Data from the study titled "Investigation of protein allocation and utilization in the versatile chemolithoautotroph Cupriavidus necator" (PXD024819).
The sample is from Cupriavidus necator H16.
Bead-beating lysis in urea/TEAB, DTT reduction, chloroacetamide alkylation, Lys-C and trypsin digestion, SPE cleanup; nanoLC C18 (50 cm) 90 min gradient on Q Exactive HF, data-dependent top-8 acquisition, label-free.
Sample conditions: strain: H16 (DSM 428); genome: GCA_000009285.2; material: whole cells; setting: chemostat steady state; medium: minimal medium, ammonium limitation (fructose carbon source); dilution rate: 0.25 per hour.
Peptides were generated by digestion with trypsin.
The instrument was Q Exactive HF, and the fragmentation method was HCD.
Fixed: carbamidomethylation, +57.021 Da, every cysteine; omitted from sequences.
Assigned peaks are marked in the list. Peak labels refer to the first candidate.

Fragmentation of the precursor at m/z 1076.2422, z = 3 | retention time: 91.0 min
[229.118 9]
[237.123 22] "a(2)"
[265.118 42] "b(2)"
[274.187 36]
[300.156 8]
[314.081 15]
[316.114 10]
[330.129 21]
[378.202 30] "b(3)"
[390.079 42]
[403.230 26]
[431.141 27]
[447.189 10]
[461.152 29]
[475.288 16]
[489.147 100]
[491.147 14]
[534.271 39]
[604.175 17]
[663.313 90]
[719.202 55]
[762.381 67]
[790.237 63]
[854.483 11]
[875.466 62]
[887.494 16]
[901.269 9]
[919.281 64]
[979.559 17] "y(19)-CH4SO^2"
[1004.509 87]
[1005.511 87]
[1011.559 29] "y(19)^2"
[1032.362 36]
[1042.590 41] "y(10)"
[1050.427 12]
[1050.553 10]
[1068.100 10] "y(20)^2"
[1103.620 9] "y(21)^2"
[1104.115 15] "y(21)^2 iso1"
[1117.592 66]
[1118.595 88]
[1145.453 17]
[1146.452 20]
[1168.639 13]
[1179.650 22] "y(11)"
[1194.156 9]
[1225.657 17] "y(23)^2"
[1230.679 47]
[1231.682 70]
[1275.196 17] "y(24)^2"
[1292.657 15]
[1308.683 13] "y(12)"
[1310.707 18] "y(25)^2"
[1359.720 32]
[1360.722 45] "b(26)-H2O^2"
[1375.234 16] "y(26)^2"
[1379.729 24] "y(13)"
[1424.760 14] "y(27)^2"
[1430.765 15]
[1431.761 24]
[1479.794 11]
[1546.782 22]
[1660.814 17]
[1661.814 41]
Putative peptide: TYIVEAVDEALGLLM(+15.99)LVAEHPSLGVTELAR isolated at M+1, probability 90%
Chemical formula: C144H237N35O46S | Cleavages seen: 13 of 29 | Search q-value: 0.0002 | From protein: IclR family transcriptional regulator (H16_A1299, Q0KC32) | Species: Cupriavidus necator